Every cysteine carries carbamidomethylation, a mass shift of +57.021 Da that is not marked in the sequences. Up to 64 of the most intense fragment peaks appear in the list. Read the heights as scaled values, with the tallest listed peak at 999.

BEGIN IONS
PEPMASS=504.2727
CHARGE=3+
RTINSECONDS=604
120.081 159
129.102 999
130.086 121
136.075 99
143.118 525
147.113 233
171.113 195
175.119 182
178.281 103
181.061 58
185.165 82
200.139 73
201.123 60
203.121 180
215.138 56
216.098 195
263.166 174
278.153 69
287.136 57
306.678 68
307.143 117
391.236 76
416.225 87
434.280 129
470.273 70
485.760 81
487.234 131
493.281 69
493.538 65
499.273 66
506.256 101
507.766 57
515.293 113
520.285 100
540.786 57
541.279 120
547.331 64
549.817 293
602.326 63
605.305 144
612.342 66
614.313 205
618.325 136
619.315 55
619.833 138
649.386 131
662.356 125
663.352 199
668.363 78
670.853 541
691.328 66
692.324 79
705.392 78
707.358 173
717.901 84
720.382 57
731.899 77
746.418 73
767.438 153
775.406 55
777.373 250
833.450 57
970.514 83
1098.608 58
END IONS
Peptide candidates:
1) AVIEQHQAKDLMK	confident
Chemical formula: C65H111N19O20S
Precursor mass error: -0.7 ppm
Cleavages seen: 10 of 12
Protein match: Nucleolar pre-ribosomal-associated protein 1 (Urb1, Q571H0)
Location: 1999-2011
Neutral mass: 1509.796 Da
Identified fragments:
129.102: y1-H2O
130.086: y1-NH3
143.118: a2
147.113: y1
171.113: b2
278.153: y2
391.236: y3
485.760: y8 2+
506.256: y4
540.786: y9-H2O 2+
541.279: y9-NH3 2+
605.305: y10-H2O 2+
614.313: y10 2+
670.853: y11 2+
705.392: y6
720.382: y12 2+
833.450: y7
970.514: y8
Probably mixed in: SQAKPVGVKIPTCK/3 at m/z 504.96, with b2 216.098, b3 287.136, y2 307.143, y5 618.325, y6 746.418, b8 767.438

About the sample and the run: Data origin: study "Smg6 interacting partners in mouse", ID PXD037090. Biological source: Mus musculus. Cleaved with trypsin. Recorded with HCD fragmentation (instrument: LTQ Orbitrap Elite).